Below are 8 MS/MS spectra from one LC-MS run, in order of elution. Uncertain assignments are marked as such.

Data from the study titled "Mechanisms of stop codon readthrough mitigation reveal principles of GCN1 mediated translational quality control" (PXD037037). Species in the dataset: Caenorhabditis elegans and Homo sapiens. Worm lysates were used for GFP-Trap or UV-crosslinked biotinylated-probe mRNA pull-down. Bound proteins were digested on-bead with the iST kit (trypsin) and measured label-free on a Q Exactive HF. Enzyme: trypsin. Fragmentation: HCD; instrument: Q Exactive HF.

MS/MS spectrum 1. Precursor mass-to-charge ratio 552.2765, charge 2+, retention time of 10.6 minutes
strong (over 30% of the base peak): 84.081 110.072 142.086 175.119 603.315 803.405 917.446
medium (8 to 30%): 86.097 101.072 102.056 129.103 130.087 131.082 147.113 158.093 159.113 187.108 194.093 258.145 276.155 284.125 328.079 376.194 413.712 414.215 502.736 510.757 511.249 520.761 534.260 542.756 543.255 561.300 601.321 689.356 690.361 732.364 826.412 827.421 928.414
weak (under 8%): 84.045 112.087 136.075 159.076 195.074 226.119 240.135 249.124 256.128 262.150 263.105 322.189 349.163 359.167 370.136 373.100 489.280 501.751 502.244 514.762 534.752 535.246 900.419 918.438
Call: K(+58.01)NAENINSR - moderate, 75%
Neutral mass: 1102.538 Da
Ion assignments: 84.045 (imm(E-H2O)) | 86.097 (imm(L/I)) | 102.056 (imm(E)) | 112.087 (imm(R-NH3)) | 158.093 (y1-NH3) | 159.113 (a1) | 175.119 (y1) | 262.150 (y2) | 284.125 (b2-NH3) | 359.167 (y3-NH3) | 376.194 (y3) | 489.280 (y4) | 603.315 (y5) | 732.364 (y6) | 803.405 (y7) | 900.419 (y8-NH3) | 917.446 (y8)

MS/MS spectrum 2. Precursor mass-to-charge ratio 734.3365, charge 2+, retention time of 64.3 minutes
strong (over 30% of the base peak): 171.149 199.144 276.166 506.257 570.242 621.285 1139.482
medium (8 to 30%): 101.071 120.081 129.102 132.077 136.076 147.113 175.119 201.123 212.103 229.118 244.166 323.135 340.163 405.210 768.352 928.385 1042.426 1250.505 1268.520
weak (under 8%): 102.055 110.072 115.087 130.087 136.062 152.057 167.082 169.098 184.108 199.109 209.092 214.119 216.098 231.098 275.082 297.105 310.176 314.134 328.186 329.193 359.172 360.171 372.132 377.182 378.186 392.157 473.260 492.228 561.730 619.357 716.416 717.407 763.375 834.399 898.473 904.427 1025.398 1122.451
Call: VVEPNC(+57.02)FDTETR as its M+1 isotope - very strong, 99%
Monoisotopic mass: 1465.6507 Da
Neutral mass: 1466.658 Da (M+1 peak)
Ion assignments: 102.055 (imm(E)) | 120.081 (imm(F)) | 171.149 (a2) | 175.119 (y1) | 184.108 (PN-CO internal) | 199.144 (b2) | 201.123 (VE-CO internal) | 212.103 (PN internal) | 229.118 (VE internal) | 231.098 (TE internal) | 275.082 (NC(+57.02) internal) | 276.166 (y2) | 310.176 (b3-H2O) | 328.186 (b3) | 372.132 (PNC(+57.02) internal) | 405.210 (y3) | 506.257 (y4) | 561.730 (y9-NH3++) | 570.242 (y9++) | 621.285 (y5) | 768.352 (y6) | 928.385 (y7) | 1025.398 (y8-NH3) | 1042.426 (y8) | 1122.451 (y9-NH3) | 1139.482 (y9) | 1250.505 (y10-H2O) | 1268.520 (y10)

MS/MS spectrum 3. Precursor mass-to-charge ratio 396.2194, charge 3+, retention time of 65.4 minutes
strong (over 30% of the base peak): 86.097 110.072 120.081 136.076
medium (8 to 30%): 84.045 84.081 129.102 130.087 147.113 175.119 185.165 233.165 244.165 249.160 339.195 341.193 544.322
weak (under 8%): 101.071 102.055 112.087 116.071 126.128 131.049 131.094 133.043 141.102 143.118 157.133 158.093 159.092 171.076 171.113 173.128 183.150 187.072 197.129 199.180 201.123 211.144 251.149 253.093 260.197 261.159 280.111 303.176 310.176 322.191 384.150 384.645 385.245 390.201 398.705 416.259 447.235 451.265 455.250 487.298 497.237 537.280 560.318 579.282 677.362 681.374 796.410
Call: LYLDHGALGAR as its M+1 isotope - very strong, 99%
Monoisotopic mass: 1184.6302 Da
Neutral mass: 1185.636 Da (M+1 peak)
Ion assignments: 86.097 (imm(L/I)) | 110.072 (imm(H)) | 112.087 (imm(R-NH3)) | 136.076 (imm(Y)) | 143.118 (LG-CO internal) | 158.093 (y1-NH3) | 171.113 (LG internal) | 175.119 (y1) | 249.160 (a2) | 253.093 (DH internal) | 303.176 (y3) | 341.193 (y7++) | 390.201 (y8-NH3++) | 398.705 (y8++) | 416.259 (y4) | 455.250 (y9++) | 487.298 (y5) | 544.322 (y6) | 681.374 (y7) | 796.410 (y8)

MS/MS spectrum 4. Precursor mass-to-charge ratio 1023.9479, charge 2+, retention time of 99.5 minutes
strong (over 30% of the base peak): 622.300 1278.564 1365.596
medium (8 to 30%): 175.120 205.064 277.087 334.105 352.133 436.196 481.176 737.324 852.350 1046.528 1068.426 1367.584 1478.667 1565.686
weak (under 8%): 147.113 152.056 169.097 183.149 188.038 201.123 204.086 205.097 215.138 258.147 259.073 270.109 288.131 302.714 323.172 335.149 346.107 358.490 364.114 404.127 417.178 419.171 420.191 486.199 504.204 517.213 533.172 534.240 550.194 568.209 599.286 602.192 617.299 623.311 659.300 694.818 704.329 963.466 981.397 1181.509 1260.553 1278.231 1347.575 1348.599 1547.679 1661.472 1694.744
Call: FGM(+15.99)ESLSPISEDDSVTC(+57.02)R as its M+1 isotope - very strong, 99%
Monoisotopic mass: 2044.8718 Da
Neutral mass: 2045.881 Da (M+1 peak)
Ion assignments: 175.120 (y1) | 201.123 (SL internal) | 205.064 (GM(+15.99) internal) | 205.097 (b2) | 259.073 (M(+15.99)E-H2O internal) | 277.087 (M(+15.99)E internal) | 334.105 (GM(+15.99)E internal) | 335.149 (y2) | 352.133 (b3) | 417.178 (b4-CH4SO) | 419.171 (y3-NH3) | 436.196 (y3) | 481.176 (b4) | 550.194 (b5-H2O) | 568.209 (b5) | 622.300 (y5) | 704.329 (b7-CH4SO) | 737.324 (y6) | 852.350 (y7) | 981.397 (y8) | 1068.426 (y9) | 1181.509 (y10) | 1260.553 (y11-H2O) | 1278.564 (y11) | 1347.575 (y12-H2O) | 1365.596 (y12) | 1478.667 (y13) | 1547.679 (y14-H2O) | 1694.744 (y15)

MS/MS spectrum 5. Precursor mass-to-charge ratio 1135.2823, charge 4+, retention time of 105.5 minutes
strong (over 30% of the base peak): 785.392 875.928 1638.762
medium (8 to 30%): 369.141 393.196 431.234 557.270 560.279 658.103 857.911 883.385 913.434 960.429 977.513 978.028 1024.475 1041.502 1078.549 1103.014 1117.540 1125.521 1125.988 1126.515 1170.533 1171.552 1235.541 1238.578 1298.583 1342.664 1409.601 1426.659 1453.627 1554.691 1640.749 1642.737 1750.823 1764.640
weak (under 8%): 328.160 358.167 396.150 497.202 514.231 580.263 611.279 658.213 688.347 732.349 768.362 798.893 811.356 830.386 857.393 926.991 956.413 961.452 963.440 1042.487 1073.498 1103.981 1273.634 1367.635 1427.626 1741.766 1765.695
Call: AQAFWQQHQLEM(+15.99)QAQTQQAQAQAQWQQQEQQPQEQQR as its M+2 isotope - strong, 85%
Monoisotopic mass: 4535.0810 Da
Neutral mass: 4537.100 Da (M+2 peak)
Ion assignments: 328.160 (QAQ internal) | 393.196 (y6++) | 431.234 (y3) | 560.279 (y4) | 580.263 (WQQH internal) | 611.279 (PQEQQ internal) | 688.347 (y5) | 732.349 (b6) | 768.362 (y6-NH3) | 785.392 (y6) | 857.393 (b14++) | 913.434 (y7) | 961.452 (y15-H2O++) | 963.440 (b16-NH3++) | 1024.475 (y8-NH3) | 1041.502 (y8) | 1125.521 (b9) | 1126.515 (b19-H2O++) | 1170.533 (y9) | 1298.583 (y10) | 1367.635 (b11) | 1426.659 (y11) | 1640.749 (y27-H2O++) | 1642.737 (b13)

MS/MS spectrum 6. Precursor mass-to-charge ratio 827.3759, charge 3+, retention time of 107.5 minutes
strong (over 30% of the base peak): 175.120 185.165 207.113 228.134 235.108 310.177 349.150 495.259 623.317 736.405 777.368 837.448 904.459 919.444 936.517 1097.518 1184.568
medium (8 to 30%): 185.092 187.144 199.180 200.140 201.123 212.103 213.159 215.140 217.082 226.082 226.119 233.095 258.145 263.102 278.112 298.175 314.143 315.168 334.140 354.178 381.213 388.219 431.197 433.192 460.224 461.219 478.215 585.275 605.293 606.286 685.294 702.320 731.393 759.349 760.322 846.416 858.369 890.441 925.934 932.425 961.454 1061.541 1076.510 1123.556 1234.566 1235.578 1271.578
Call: no reliable match
Neutral mass: 2479.106 Da

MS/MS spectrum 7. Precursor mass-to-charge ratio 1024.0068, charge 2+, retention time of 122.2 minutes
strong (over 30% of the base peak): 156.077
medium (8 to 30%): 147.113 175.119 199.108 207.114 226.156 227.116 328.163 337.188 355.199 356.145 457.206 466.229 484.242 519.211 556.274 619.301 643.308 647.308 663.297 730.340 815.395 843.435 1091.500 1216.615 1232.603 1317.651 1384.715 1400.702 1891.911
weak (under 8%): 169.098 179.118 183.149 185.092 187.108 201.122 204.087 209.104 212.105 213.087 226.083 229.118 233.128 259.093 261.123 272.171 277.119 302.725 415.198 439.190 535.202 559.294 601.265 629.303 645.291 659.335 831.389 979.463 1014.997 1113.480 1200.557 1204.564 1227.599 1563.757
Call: KPEEYPAP(+15.99)YLLSSVETAH - weak, 40%; alternatively KPEEYP(+15.99)APYLLSSVETAH - very weak, 30%
These differ only in where the modification sits.
Neutral mass: 2045.999 Da
Ion assignments for the leading candidate: 156.077 (y1) | 169.098 (PA internal) | 185.092 (AP(+15.99) internal) | 187.108 (SV internal) | 201.122 (LS internal) | 209.104 (y2-H2O) | 226.156 (b2) | 227.116 (y2) | 229.118 (VE internal) | 233.128 (YP-CO internal) | 259.093 (EE internal) | 261.123 (YP internal) | 277.119 (P(+15.99)Y internal) | 328.163 (y3) | 337.188 (b3-H2O) | 355.199 (b3) | 356.145 (PEE internal) | 439.190 (y4-H2O) | 457.206 (y4) | 466.229 (b4-H2O) | 484.242 (b4) | 519.211 (PEEY internal) | 556.274 (y5) | 629.303 (b5-H2O) | 643.308 (y6) | 647.308 (b5) | 659.335 (b11++) | 730.340 (y7) | 815.395 (b7) | 843.435 (y8) | 1014.997 (precursor-H2O++) | 1091.500 (b9) | 1232.603 (y11) | 1317.651 (b11) | 1400.702 (y13) | 1563.757 (y14) | 1891.911 (b17)

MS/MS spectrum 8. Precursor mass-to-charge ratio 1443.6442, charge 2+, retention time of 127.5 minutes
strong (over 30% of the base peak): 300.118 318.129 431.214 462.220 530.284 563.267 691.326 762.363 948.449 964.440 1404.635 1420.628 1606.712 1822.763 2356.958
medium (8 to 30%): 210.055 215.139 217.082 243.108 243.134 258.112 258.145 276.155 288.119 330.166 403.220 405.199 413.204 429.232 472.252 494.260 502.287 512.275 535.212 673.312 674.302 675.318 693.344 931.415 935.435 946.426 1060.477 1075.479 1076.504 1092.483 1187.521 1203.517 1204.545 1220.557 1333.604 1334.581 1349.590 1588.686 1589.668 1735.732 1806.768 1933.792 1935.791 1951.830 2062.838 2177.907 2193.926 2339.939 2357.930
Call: TSELVYNQESEW(+15.99)AEQQWAQTGEEK - moderate, 65%; alternatively TSELVYNQESEWAEQQW(+15.99)AQTGEEK - very weak, 10%
These differ only in where the modification sits.
Neutral mass: 2885.274 Da
Ion assignments for the leading candidate: 215.139 (EL-CO internal) | 217.082 (SE internal) | 243.108 (NQ internal) | 243.134 (EL internal) | 258.145 (y2-H2O) | 276.155 (y2) | 288.119 (TGE internal) | 300.118 (b3-H2O) | 318.129 (b3) | 330.166 (SEL internal) | 403.220 (a4) | 405.199 (y3) | 413.204 (b4-H2O) | 429.232 (SELV internal) | 431.214 (b4) | 462.220 (y4) | 502.287 (a5) | 512.275 (b5-H2O) | 530.284 (b5) | 535.212 (YNQE internal) | 563.267 (y5) | 673.312 (y6-H2O) | 674.302 (y6-NH3) | 691.326 (y6) | 693.344 (b6) | 762.363 (y7) | 931.415 (y8-NH3) | 935.435 (b8) | 948.449 (y8) | 1076.504 (y9) | 1187.521 (y10-NH3) | 1204.545 (y10) | 1333.604 (y11) | 1349.590 (y22++) | 1404.635 (y12) | 1588.686 (y13-H2O) | 1589.668 (y13-NH3) | 1606.712 (y13) | 1735.732 (y14) | 1822.763 (y15) | 1933.792 (y16-H2O) | 1951.830 (y16) | 2062.838 (y17-NH3) | 2193.926 (y18) | 2339.939 (y19-NH3)